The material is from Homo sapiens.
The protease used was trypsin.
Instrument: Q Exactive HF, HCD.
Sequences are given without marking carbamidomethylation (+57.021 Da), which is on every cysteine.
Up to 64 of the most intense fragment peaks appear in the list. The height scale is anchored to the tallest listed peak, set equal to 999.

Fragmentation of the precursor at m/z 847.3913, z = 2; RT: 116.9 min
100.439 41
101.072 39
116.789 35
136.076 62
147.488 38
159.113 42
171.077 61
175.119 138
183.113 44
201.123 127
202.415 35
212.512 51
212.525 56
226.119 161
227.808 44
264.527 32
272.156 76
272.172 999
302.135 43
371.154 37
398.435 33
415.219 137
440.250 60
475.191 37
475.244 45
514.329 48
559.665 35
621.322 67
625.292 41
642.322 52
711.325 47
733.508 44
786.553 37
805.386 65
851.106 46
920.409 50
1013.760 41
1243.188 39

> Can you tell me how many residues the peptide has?
The peptide is 15 residues long.

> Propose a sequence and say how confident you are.
ISVDLMDDYPASDPR
Estimated probability: 0.99

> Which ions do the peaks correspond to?
175.12: y1, 272.17: y2, 642.32: y6, 805.39: y7, 920.41: y8, 201.12: b2, 415.22: b4, 625.29: y6-NH3, 183.11: b2-H2O, 302.14: internal-SVD, 371.15: internal-PASD, 136.08: Y immonium

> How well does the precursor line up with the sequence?
The calculated m/z equals 847.3905; accordingly, the error equals +0.9 ppm.